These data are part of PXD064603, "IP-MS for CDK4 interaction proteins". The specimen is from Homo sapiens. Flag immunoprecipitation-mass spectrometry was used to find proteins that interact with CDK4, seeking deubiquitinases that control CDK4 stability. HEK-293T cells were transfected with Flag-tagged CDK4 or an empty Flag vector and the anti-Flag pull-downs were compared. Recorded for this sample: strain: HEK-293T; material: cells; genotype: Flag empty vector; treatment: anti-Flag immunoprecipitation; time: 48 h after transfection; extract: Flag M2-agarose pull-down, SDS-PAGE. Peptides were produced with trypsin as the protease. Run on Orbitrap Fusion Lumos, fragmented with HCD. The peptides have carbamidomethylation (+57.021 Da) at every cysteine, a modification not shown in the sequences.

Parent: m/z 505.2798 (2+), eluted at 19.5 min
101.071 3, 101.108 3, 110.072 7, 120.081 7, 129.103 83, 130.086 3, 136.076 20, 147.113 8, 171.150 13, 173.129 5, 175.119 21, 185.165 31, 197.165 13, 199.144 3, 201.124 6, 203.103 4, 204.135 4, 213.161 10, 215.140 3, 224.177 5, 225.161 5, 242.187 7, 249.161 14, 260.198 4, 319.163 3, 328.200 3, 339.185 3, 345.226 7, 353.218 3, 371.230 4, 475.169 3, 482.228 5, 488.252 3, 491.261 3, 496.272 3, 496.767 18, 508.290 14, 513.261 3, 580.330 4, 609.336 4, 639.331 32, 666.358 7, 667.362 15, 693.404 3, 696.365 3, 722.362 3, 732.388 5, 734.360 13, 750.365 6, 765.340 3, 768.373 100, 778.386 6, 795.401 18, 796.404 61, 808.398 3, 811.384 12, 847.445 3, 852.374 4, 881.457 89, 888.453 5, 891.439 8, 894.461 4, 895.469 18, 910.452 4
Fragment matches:
y1	175.119
y3	345.226
y4	508.290
y5	639.331
y6	768.373
y7	881.457
b2	242.187
b3	371.230
b6	722.362
y3-NH3	328.200
y4-NH3	491.261
y6-H2O	750.365
b2-H2O	224.177
b2-NH3	225.161
b3-H2O	353.218
a1	101.108
p-H2O 2+	496.272
p-NH3 2+	496.767
immonium Y	136.076
Peptide: KLEMYGIR
Assignment confidence: firm, 99%
Alternative assignments: nothing close
Modified residues: none; Chemical formula: C45H76N12O12S; Monoisotopic mass: 1008.5426 Da; Share of listed intensity explained: 44%; Source protein: FERM, ARHGEF and pleckstrin domain-containing protein 2 (FARP2, O94887); Species: Homo sapiens; Order not shown by the fragments: none